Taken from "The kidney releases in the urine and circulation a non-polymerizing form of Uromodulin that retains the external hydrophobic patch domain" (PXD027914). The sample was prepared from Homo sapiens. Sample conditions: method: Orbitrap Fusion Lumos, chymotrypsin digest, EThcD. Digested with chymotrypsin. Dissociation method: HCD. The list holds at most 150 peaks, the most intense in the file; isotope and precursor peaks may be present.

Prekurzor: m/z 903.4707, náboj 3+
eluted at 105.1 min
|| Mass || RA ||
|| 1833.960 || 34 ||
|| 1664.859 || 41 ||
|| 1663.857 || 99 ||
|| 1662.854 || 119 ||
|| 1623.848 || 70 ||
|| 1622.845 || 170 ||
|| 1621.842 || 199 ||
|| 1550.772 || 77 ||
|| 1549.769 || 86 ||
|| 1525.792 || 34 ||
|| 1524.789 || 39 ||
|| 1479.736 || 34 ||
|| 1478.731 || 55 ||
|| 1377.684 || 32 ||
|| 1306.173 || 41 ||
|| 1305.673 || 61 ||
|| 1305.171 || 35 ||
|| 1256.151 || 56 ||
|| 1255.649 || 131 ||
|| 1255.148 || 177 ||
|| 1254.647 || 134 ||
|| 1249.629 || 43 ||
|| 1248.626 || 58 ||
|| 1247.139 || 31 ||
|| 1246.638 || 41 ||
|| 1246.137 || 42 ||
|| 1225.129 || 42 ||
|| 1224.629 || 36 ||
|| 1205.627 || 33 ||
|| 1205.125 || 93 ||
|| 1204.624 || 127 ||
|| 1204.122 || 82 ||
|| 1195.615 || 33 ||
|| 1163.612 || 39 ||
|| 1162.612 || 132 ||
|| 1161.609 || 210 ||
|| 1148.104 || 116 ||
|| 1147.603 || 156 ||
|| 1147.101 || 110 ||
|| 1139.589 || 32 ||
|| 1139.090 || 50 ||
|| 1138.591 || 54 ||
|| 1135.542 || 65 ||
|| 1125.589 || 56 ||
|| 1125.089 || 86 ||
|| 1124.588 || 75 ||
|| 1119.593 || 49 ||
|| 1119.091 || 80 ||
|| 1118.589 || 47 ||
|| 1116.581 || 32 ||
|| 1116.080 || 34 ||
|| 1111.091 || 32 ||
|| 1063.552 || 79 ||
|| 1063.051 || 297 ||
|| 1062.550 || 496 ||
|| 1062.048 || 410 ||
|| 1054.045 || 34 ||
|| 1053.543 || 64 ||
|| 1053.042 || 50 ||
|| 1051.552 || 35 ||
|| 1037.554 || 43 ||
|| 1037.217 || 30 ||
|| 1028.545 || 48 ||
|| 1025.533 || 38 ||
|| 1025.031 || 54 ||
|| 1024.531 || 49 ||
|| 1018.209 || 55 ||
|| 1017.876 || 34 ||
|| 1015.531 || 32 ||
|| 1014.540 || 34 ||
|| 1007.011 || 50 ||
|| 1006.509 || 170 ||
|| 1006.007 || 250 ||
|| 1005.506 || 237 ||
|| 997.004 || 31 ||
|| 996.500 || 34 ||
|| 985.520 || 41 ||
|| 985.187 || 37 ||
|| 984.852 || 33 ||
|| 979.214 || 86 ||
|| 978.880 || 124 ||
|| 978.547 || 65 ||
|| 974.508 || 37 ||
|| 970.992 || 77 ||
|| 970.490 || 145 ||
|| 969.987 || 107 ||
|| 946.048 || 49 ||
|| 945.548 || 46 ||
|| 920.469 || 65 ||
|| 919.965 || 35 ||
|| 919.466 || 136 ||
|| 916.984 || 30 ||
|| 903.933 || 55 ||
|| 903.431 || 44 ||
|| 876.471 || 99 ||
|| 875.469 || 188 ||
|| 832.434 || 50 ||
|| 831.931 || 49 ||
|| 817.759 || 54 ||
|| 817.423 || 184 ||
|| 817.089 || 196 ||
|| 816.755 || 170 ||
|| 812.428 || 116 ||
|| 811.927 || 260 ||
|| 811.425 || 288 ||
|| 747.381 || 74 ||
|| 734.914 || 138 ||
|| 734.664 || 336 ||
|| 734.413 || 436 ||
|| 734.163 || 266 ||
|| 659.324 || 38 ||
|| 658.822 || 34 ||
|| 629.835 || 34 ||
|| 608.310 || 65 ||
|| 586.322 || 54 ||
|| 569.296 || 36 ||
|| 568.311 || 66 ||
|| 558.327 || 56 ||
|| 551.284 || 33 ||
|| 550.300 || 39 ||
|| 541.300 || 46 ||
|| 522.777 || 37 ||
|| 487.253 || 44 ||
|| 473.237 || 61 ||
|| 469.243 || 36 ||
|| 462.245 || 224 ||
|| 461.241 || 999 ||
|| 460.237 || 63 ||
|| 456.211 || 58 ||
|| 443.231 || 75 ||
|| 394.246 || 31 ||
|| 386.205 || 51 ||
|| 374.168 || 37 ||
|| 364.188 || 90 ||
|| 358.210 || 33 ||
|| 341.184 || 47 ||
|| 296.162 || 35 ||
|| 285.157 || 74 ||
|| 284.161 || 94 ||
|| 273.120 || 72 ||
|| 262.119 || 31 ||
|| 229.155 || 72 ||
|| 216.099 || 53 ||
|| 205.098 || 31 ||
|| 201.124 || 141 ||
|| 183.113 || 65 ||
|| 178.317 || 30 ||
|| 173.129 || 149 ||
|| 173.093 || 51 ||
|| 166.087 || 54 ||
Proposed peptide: VTTNGIIATSEPPAKESHPGLFPPTF
Certainty: 99%
Formula: C124H190N30O38
Theoretical neutral mass: 2707.3857 Da
Bond coverage: 16 of 25
Stretches of unproven order: S10-E11, P13-H18, P19-L21, P24-T25
Matched peaks:
y4 461.241
y20++ iso1 1062.550
y20++ 1062.048
y20++ iso2 1063.051
y15++ 811.425
y15++ iso1 811.927
y19++ iso1 1006.007
y19++ 1005.506
y4 iso1 462.245
y15 1621.842
y8 875.469
y24++ iso1 1255.148
y19++ iso2 1006.509
y15 iso1 1622.845
y22++ iso1 1147.603
a2 173.129
y18++ iso1 970.490
b2 201.124
y17++ 919.466
y24++ 1254.647
y24++ iso2 1255.649
y23++ iso1 1204.624
y15++ iso2 812.428
y22++ iso2 1148.104
y22++ 1147.101
y18++ 969.987
y8 iso1 876.471
b3-H2O 284.161
y23++ iso2 1205.125
y3 364.188
b22++ iso1 1125.089
y23++ 1204.122
y21++ iso1 1119.091
y20++ iso3 1063.552
y18++ iso2 970.992
y4-H2O 443.231
b22++ 1124.588
int. NGI 285.157
int. TNG 273.120
y15 iso2 1623.848
b6-H2O 568.311
y17++ iso2 920.469
b2-H2O 183.113
y5 608.310
y20-H2O++ iso1 1053.543
b5 473.237
y25++ iso1 1305.673
b5-NH3 456.211
a6 558.327
y24++ iso3 1256.151
b22++ iso2 1125.589
b6 586.322
y22-NH3++ 1138.591
y1 166.087
int. TN 216.099
int. TNGI 386.205
int. AT 173.093
y22-NH3++ iso1 1139.090
y19++ iso3 1007.011
y20-H2O++ 1053.042
y21++ iso2 1119.593
y21++ 1118.589
y24-NH3++ 1246.137
y25++ iso2 1306.173
y24-NH3++ iso1 1246.638
y14 1524.789
int. TTNG 374.168
b6-NH3 569.296
y17++ iso1 919.965
y25++ 1305.171
int. PPT 296.162
y14 iso1 1525.792
y19-H2O++ 996.500
b22-NH3++ 1116.080
y20-H2O++ iso2 1054.045
y23++ iso3 1205.627
y23-NH3++ 1195.615
y22-NH3++ iso2 1139.589
b22-NH3++ iso1 1116.581
y24-NH3++ iso2 1247.139
y19-H2O++ iso1 997.004
int. PPAK 394.246